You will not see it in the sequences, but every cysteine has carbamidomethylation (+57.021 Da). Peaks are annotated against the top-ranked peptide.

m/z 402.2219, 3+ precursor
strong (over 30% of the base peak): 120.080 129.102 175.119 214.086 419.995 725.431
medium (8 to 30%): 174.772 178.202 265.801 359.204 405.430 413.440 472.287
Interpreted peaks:
175.119,y1
359.204,y3
472.287,y4
725.431,y7
120.080,F immonium
Peptide: FM(+15.99)GKPGVLSPR (confidence 90%)
Modified residues: oxidation on M2 | Theoretical neutral mass: 1203.6434 Da | Error: +0.4 ppm | Backbone bonds with an ion: 4 of 10 | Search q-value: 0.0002 | Protein match: Holocytochrome-c synthase (CYC3, P06182) | Residues: 159-169 | Species: Saccharomyces cerevisiae | Precursor neutral mass: 1203.644 Da | Residues the ladder does not order: F1-K4, P5-V7, S9-P10

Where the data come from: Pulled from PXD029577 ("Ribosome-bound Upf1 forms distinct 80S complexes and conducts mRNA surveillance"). Sample: Saccharomyces cerevisiae. Experimental condition: method: Orbitrap Fusion Lumos, C-terminal FLAG tag dataset. For digestion, trypsin was used.